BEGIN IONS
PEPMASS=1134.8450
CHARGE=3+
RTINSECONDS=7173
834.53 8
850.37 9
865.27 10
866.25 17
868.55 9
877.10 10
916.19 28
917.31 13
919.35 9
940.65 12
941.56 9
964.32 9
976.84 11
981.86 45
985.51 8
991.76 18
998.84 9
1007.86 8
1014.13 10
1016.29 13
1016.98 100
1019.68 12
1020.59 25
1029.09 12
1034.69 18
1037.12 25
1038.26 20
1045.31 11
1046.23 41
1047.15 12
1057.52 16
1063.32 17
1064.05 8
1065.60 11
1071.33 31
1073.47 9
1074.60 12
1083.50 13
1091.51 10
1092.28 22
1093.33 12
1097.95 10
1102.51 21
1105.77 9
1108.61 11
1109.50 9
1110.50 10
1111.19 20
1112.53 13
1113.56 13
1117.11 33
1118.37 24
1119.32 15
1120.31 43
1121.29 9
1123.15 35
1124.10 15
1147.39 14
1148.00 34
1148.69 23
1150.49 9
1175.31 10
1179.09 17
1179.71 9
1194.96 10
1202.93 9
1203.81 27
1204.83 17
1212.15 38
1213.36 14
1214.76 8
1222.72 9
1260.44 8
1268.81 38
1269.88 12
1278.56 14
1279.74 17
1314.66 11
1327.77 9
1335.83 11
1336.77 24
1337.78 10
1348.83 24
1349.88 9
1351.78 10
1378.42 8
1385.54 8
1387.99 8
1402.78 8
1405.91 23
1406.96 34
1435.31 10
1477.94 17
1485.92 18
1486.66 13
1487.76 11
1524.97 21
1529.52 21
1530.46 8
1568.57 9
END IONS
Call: ESESC(+57.02)DC(+57.02)LQGFQMTHSLGGGTGSGM(+57.02)GTLLISK
Confidence: uncertain
Not ruled out: ESESC(+57.02)DC(+57.02)LQGFQMTH(+57.02)SLGGGTGSGMGTLLISK (outside chance)
Annotation under the best match: 1120.31: y11 | 1278.56: y13 | 1335.83: y14 | 916.19: y19^2+ | 981.86: y20^2+ | 1148.00: y23^2+ | 1405.91: y27^2+ | 1485.92: y28^2+ | 1034.69: b18^2+ | 1336.77: b25^2+ | 1091.51: b20^2+ or b9-H2O | 1121.29: y11 iso1

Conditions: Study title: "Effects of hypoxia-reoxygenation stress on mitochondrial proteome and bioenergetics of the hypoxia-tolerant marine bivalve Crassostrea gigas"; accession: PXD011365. Species of origin: Magallana gigas. Conditions of this sample: material: gill mitochondria; extract: phosphoprotein-enriched mitochondrial proteins. Enzyme used for proteolysis: trypsin. The spectra were recorded with CID fragmentation. MS2 resolution: low (0.5 m/z tolerance).